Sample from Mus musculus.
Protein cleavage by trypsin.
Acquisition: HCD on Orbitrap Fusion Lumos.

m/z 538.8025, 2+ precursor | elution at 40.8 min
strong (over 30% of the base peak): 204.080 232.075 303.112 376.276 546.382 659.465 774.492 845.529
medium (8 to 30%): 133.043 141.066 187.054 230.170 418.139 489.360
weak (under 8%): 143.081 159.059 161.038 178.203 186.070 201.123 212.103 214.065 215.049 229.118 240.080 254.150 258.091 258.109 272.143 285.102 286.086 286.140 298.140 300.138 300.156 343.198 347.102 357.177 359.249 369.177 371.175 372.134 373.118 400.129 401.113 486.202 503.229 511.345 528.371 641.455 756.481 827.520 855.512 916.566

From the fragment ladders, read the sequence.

Precursor neutral mass is 1075.590 Da (m/z 538.8025, charge state 2+).

For the y series, read from the C-terminus and start from water plus a proton (19.018):
y1 376.276: +357.258 = K(+229.16)
y2 489.360: +113.084 = L/I
y3 546.382: +57.022 = G
y4 659.465: +113.083 = L/I
y 916.566: +257.101 = a gap that could be A + W, or C(+57.02) + P, or E + Q
Taking the last y ion from MH+ leaves 160.03 = C(+57.02)

The b ions, taken from the N-terminus, build up from a proton (1.007):
b 347.102: +346.095 = a gap that could be C(+57.02) + W
b 418.139: +71.037 = A

Between the cleavages of b 347.102 and y 916.566, by the precursor mass: 186.06 = a gap that could be W, or A + D, or E + G

Result: C(cam)[gap 186.06]ALGLK(tmt), incomplete where a mass is shown. Any L could be I.

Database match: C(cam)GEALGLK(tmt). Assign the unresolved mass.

186.06 Da is GE, whose residues add up to 186.064.
Whole peptide: calculated 1075.590 Da, measured 1075.590.

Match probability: 0.99
Assigned peaks: 133.043 -> a1, 230.170 -> intact tag, 258.109 -> int(GEA), 347.102 -> b3, 359.249 -> y1-17, 376.276 -> y1, 400.129 -> b4-18, 418.139 -> b4, 489.360 -> y2, 528.371 -> y3-18, 546.382 -> y3, 641.455 -> y4-18, 659.465 -> y4, 916.566 -> y7